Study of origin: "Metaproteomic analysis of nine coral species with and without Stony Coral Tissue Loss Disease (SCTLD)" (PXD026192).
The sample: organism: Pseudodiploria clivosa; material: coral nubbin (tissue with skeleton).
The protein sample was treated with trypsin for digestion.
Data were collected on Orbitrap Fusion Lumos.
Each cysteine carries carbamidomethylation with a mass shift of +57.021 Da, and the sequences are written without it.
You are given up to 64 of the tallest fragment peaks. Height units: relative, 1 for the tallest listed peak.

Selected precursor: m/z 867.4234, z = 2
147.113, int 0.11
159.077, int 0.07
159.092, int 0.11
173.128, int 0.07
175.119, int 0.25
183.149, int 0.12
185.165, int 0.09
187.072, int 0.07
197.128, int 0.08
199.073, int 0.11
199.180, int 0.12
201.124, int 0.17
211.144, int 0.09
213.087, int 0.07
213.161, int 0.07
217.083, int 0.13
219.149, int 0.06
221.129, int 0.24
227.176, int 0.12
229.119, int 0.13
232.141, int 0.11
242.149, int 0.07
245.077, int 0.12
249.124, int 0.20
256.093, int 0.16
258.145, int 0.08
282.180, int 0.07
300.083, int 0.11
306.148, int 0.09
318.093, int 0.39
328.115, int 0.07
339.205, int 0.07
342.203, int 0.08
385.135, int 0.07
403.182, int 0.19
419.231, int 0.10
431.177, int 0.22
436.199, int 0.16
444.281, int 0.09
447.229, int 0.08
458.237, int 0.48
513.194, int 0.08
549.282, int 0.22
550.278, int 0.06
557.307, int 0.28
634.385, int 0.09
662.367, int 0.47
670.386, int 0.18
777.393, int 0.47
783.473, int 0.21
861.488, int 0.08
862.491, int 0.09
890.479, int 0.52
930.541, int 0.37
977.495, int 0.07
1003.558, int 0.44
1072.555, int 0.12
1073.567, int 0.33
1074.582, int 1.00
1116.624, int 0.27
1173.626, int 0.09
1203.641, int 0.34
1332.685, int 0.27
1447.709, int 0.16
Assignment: GAGTDEEALIDILCSR[Methyl] (possible)
Peak assignments:
147.113, int 0.11 [unknown]
159.077, int 0.07 [unknown]
159.092, int 0.11 [unknown]
173.128, int 0.07 [unknown]
175.119, int 0.25 [unknown]
183.149, int 0.12 [unknown]
185.165, int 0.09 [unknown]
187.072, int 0.07 [unknown]
197.128, int 0.08 [unknown]
199.073, int 0.11 [unknown]
199.180, int 0.12 [unknown]
201.124, int 0.17 [unknown]
211.144, int 0.09 [unknown]
213.087, int 0.07 [unknown]
213.161, int 0.07 [unknown]
217.083, int 0.13 [unknown]
219.149, int 0.06 [unknown]
221.129, int 0.24 [unknown]
227.176, int 0.12 [unknown]
229.119, int 0.13 [unknown]
232.141, int 0.11 [unknown]
242.149, int 0.07 [unknown]
245.077, int 0.12 [unknown]
249.124, int 0.20 [unknown]
256.093, int 0.16 [unknown]
258.145, int 0.08 [unknown]
282.180, int 0.07 [unknown]
300.083, int 0.11 [unknown]
306.148, int 0.09 [unknown]
318.093, int 0.39 [unknown]
328.115, int 0.07 [unknown]
339.205, int 0.07 [unknown]
342.203, int 0.08 [int(LID)]
385.135, int 0.07 [unknown]
403.182, int 0.19 [unknown]
419.231, int 0.10 [unknown]
431.177, int 0.22 [unknown]
436.199, int 0.16 [y3+]
444.281, int 0.09 [unknown]
447.229, int 0.08 [unknown]
458.237, int 0.48 [unknown]
513.194, int 0.08 [b6-H2O+]
549.282, int 0.22 [y4+]
550.278, int 0.06 [unknown]
557.307, int 0.28 [unknown]
634.385, int 0.09 [unknown]
662.367, int 0.47 [y5+]
670.386, int 0.18 [unknown]
777.393, int 0.47 [y6+]
783.473, int 0.21 [unknown]
861.488, int 0.08 [unknown]
862.491, int 0.09 [unknown]
890.479, int 0.52 [y7+]
930.541, int 0.37 [unknown]
977.495, int 0.07 [unknown]
1003.558, int 0.44 [y8+]
1072.555, int 0.12 [unknown]
1073.567, int 0.33 [unknown]
1074.582, int 1.00 [unknown]
1116.624, int 0.27 [unknown]
1173.626, int 0.09 [unknown]
1203.641, int 0.34 [y10+]
1332.685, int 0.27 [y11+]
1447.709, int 0.16 [y12+]